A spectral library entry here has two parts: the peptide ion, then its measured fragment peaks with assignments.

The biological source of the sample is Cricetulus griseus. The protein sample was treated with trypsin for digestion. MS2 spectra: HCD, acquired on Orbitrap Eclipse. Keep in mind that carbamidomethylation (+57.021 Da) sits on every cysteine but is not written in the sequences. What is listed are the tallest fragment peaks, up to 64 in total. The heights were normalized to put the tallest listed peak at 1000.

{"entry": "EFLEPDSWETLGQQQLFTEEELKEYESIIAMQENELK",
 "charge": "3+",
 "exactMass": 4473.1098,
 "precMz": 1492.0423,
 "mass_to_charge": [344.196,372.191,390.201,486.198,501.230,503.281,519.244,579.217,597.228,615.234,632.334,698.277,716.287,760.378,811.357,829.370,891.422,913.453,962.458,1004.428,1075.540,1188.630,1213.590,1275.656,1287.126,1287.619,1313.619,1319.627,1343.654,1344.167,1347.613,1399.672,1404.689,1408.194,1463.712,1471.714,1472.215,1527.732,1536.240,1555.738,1564.253,1564.754,1567.760,1620.788,1621.291,1663.300,1671.316,1671.809,1696.813,1727.317,1735.826,1736.329,1824.888,1829.376,1872.842,1873.409,1938.962,1970.393,1970.968,1978.886,1979.426,1979.971,2034.947,2043.942],
 "int": [88,278,312,64,73,123,178,67,99,205,94,109,107,200,101,93,237,73,508,100,358,76,118,243,102,206,81,349,74,133,65,73,158,134,89,71,189,66,147,84,351,1000,157,88,267,61,120,413,182,84,92,306,103,130,154,165,87,136,99,826,871,571,63,89],
 "annotation": ["","b3-18","b3","int(PDSW)","b4-18","y4","b4","","","int(PDSWE)","y5","","int(PDSWET)","y6","","","y7","","y8","b8","y9","y10","y20(2+)","y11","y21(2+)","y21(2+) isotope","","","y22(2+)","y22(2+) isotope","b11","","y12","","","y24(2+)","y24(2+) isotope","","","y26-17(2+)","y26(2+)","y26(2+) isotope","y13","y27(2+)","y27(2+) isotope","","y28(2+)","y28(2+) isotope","y14","y29-17(2+)","y29(2+)","y29(2+) isotope","y15","","","","","","","","","","b34-17(2+)",""]}
Match probability: 99%